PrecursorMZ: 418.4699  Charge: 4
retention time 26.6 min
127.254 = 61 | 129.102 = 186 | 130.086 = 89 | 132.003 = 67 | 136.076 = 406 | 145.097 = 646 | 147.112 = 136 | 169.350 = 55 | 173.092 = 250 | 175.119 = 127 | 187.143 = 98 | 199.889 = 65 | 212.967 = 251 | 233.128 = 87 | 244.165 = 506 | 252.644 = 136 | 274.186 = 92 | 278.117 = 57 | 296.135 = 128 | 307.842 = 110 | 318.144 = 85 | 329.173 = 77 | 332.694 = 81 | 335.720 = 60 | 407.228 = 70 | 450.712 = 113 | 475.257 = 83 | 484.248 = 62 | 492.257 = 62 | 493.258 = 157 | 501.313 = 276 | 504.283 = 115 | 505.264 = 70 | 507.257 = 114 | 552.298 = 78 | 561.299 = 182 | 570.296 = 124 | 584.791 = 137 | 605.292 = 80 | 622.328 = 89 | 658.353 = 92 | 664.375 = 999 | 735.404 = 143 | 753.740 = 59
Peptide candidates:
1. ASHITKDM(ox)LPGPYPK [very high]
Precursor error: +0.4 ppm
Bonds covered: 8 of 14
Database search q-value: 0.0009
Peak annotations: 129.102 is y(1)-18, 130.086 is y(1)-17, 136.076 is immonium Y, 147.112 is y(1), 244.165 is y(2), 252.644 is y(4)(2+), 296.135 is b(3), 318.144 is int(GPY), 407.228 is y(3), 450.712 is b(8)(2+), 492.257 is b(5)-18, 504.283 is y(4), 507.257 is b(9)(2+), 561.299 is y(5), 658.353 is y(6)

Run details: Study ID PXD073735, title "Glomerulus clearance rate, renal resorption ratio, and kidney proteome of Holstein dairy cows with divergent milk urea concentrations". The specimen is from Bos taurus. Sample details: strain: German Holstein; material: kidney cortex and medulla; medium: total mixed ration, 15% crude protein. Proteolytic enzyme: trypsin. Which instrument? Q Exactive HF.